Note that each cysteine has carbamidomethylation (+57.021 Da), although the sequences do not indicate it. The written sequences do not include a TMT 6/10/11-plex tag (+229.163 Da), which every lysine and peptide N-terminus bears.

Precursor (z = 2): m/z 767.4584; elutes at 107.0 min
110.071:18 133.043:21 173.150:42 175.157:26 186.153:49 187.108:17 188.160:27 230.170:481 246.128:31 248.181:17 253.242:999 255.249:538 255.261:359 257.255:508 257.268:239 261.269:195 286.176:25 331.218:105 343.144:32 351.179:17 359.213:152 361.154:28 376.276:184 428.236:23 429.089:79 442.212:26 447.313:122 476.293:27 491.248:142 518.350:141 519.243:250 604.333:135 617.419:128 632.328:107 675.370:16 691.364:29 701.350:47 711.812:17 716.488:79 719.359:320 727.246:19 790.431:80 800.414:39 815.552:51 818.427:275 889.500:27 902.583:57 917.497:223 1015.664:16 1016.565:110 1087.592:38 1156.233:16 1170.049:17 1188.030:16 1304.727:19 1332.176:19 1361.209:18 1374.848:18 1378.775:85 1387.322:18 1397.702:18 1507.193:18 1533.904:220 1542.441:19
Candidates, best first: {"ECISVVVAAK": 0.99}
Modifications: only the fixed ones | Formula: C62[13C]8H122N14[15N]2O19S | Calculated mass: 1532.9002 Da | Mass error: +1.3 ppm | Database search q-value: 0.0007 | Neutral mass: 1532.902 Da | Cleavage: one end was not made by the enzyme | Order not shown by the fragments: none
Ion assignments: imm. C(cam) 133.043 | whole tag 230.170 | internal-SVV 286.176 | a1 331.218 | internal-CIS-H2O 343.144 | b1 359.213 | internal-CIS 361.154 | y1 376.276 | y2 447.313 | a2 491.248 | y3 518.350 | b2 519.243 | a3 604.333 | y4 617.419 | b3 632.328 | a4 691.364 | b4-H2O 701.350 | y5 716.488 | b4 719.359 | a5 790.431 | b5-H2O 800.414 | y6 815.552 | b5 818.427 | a6 889.500 | y7 902.583 | b6 917.497 | y8 1015.664 | b7 1016.565 | b8 1087.592 | prec 1533.904

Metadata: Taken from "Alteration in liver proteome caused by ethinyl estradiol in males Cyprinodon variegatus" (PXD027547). Derived from Cyprinodon variegatus. Liver proteins extracted in urea/thiourea/CHAPS by sonication, acetone precipitated, trypsin digested, TMT10-plex labelled, pooled, high-pH reversed-phase fractionated into 8 fractions; nanoLC (EASY-nLC) ESI-MS/MS on LTQ Orbitrap Elite. Enzymatic digestion was performed using trypsin. MS used: LTQ Orbitrap Elite.